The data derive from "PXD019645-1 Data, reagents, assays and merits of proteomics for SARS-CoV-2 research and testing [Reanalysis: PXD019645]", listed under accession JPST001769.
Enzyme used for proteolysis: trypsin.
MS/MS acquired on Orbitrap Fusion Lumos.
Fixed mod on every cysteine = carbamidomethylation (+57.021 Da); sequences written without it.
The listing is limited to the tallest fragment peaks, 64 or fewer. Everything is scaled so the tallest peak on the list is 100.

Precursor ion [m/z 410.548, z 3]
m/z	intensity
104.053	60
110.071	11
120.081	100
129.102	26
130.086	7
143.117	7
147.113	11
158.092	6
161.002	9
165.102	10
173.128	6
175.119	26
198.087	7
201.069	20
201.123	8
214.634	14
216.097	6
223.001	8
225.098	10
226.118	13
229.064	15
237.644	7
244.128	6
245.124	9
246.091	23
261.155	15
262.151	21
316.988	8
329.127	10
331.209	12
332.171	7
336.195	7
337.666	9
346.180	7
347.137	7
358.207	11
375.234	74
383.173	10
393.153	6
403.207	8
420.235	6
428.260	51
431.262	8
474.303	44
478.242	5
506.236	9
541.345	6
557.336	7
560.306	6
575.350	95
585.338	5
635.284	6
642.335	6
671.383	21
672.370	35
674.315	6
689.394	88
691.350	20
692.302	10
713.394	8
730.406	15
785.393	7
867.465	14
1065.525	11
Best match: FQSHGLEGLNK, almost certain
Theoretical neutral mass: 1228.6200 Da | Share of listed intensity explained: 20% | Backbone bonds with an ion: 6 of 10 | Neutral mass: 1228.622 Da | Order not shown by the fragments: F1-S3, G5-L6, G8-L9
Fragment ions: Imm-H = 110.071 | Imm-F = 120.081 | y1-H2O = 129.102 | y1-NH3 = 130.086 | y1 = 147.113 | y2-NH3 = 244.128 | y2 = 261.155 | y4 = 431.262 | y5 = 560.306 | y7 = 730.406 | y8 = 867.465 | b10-H2O = 1065.525